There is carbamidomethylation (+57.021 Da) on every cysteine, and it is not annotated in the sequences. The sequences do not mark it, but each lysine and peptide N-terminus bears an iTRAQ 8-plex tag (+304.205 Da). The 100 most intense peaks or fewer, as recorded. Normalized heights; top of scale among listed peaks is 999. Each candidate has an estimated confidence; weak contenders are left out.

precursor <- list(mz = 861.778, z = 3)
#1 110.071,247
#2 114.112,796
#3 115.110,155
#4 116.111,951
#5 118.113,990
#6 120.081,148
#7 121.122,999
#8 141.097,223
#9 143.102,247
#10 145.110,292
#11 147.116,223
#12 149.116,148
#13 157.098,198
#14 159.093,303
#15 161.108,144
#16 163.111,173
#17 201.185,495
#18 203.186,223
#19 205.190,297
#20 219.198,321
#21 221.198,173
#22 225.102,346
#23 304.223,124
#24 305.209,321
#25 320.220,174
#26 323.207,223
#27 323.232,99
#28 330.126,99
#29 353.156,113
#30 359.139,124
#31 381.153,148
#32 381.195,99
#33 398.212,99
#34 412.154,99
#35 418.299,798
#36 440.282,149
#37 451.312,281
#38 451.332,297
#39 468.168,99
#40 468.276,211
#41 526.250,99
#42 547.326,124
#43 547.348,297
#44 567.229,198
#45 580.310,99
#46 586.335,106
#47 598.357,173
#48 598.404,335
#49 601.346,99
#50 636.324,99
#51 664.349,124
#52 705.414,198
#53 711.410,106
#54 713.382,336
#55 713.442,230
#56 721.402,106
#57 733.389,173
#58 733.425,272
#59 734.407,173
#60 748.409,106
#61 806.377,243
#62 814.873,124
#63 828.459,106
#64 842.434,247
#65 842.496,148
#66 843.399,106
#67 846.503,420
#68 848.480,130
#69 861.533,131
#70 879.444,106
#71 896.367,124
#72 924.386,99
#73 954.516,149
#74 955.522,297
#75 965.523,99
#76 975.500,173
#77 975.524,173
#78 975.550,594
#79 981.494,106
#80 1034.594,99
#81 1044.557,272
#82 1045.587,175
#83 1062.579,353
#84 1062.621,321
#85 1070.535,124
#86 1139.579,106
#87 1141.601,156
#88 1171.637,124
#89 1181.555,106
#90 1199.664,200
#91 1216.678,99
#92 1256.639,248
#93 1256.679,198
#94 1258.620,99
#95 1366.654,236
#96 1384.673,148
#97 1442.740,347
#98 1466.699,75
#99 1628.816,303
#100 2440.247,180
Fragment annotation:
- 451.312: y1 +K
- 955.522: y5
- 1141.601: y7 +AD
- 1256.639: y8 +D
- 1384.673: y9 +Q
- 418.299: b1 +I
- 547.348: b2 +E
- 733.425: b3 +W
- 846.503: b4 +L
- 975.550: b5 +E
- 1062.579: b6 +S
- 664.349: b8++ +HQ
- 1442.740: b9 +D
- 1628.816: b11 +AD
- 1366.654: y9-H2O
- 1044.557: b6-H2O
- 806.377: b11-NH3++
- 705.414: a3
- 353.156: int SHQ
- 381.153: int HQD
- 110.071: imm(H)
- 159.093: imm(W)
- 114.112: reporter ion
- 115.110: reporter ion
- 116.111: reporter ion
- 118.113: reporter ion
- 121.122: reporter ion
Peptide matches:
* IEWLESHQDADIEDFK | 99%
Modified residues: only the fixed ones; Formula: C102[13C]14H175N27[15N]2O37; Calculated mass: 2582.3114 Da; Bonds covered: 11 of 15; Protein: 78 kDa glucose-regulated protein (HSPA5, A0ABI7ZXH2); Taxon: Felis catus; Order taken from the database: A10-D11, I12-F15

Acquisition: The sample derives from Felis catus. Protease: trypsin. Mass spectrometer used: TripleTOF 5600.